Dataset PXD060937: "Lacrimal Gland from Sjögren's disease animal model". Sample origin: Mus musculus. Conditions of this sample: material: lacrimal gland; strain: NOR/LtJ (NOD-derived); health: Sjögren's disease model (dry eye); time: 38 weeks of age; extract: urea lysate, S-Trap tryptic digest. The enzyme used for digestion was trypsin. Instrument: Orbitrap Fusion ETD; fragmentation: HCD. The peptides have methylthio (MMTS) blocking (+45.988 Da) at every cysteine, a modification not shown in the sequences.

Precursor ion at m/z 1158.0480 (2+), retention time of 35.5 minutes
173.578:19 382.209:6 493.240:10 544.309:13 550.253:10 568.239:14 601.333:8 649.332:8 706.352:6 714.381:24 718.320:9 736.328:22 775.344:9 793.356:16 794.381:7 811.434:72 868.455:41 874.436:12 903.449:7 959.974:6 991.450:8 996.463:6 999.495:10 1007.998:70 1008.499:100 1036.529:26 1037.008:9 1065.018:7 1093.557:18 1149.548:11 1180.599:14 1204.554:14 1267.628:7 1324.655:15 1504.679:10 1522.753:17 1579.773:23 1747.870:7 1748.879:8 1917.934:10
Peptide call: VTGTGTGTGTGTGTGTGTGTGTGTGTAK (confidence 60%); else none of these (confidence 40%)
Observed mass: 2314.081 Da
Fragment matches: y12 = 1008.50; y16 = 1324.66; b14 = 1149.55; b19-H2O = 1504.68; b12 = 991.45; y15 = 1267.63